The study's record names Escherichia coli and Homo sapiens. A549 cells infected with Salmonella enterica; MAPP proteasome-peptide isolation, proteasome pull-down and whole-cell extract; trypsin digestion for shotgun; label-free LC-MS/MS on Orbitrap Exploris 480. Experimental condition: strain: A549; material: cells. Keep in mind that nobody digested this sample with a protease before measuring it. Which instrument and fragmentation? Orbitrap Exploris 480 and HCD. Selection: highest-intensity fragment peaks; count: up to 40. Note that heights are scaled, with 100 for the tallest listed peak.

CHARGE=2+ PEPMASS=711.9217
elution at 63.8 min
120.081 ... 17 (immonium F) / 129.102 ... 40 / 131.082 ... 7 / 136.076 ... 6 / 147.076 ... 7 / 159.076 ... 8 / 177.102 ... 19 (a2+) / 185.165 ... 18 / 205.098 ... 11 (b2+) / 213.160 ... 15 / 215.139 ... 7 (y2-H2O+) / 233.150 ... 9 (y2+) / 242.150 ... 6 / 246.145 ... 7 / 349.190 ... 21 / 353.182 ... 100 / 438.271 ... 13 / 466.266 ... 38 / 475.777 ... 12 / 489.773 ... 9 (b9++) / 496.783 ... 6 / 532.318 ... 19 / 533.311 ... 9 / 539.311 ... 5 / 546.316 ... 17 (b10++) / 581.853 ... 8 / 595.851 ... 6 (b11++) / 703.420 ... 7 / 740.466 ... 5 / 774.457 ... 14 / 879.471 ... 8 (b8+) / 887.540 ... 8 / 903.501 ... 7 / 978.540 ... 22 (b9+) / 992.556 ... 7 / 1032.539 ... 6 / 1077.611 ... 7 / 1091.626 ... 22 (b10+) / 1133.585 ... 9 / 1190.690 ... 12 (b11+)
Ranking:
- GFFKKGDVVIVLT (probable)
Formula: C69H111N15O17
Precursor mass error: +0.4 ppm
Explained intensity: 28%
Bonds covered: 5 of 12
Source protein: Pyruvate kinase PKM (PKM, P14618)
Protein's organism: Homo sapiens
Neutral mass: 1421.829 Da